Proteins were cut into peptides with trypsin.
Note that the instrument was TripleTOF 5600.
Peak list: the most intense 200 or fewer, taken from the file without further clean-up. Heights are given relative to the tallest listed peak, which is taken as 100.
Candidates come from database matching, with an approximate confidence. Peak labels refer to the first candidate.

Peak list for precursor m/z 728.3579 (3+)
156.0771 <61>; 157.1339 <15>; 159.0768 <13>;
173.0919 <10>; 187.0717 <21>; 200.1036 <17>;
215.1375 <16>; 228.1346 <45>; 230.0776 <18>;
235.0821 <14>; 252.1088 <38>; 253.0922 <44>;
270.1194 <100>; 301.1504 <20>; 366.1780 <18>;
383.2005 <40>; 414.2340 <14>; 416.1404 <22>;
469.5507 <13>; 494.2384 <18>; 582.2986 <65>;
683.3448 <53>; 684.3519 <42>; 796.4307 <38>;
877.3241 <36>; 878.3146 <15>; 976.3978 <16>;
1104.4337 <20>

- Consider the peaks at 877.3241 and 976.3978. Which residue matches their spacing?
  The observed gap, 99.0737, agrees with the residue mass of valine (V), 99.0684.

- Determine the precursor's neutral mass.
  Evaluating 3 × (m/z − 1.00728) gives 2182.052 Da.

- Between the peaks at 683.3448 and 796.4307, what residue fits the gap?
  The gap comes to 113.0859. The residue that fits is leucine or isoleucine (L/I), residue mass 113.0841.

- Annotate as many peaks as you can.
  - 156.0771: y1 +H
- 270.1194: y2 +N
- 383.2005: y3 +I
- 582.2986: y5 +AQ
- 683.3448: y6 +T
- 796.4307: y7 +L
- 187.0717: b2 +GE
- 416.1404: b4 +ND
- 877.3241: b9
- 976.3978: b10 +V
- 1104.4337: b11 +Q
- 252.1088: y2-H2O
- 253.0922: y2-NH3
- 366.1780: y3-NH3
- 494.2384: y4-NH3
- 159.0768: a2
- 173.0919: internal-TA
- 200.1036: internal-AQ
- 215.1375: internal-LT
- 228.1346: internal-VQ
- 230.0776: internal-ND
- 301.1504: internal-TAQ
- 414.2340: internal-LTAQ
- 684.3519: y6 M+1

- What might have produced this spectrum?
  {"GENDSGSTEVQVALLTAQINH": "high, 99%"}

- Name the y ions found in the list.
  y1, y2, y3, y5, y6 and y7.

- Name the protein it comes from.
  Small ribosomal subunit protein uS15 (rpsO, A6TEI4), residues 18 to 38.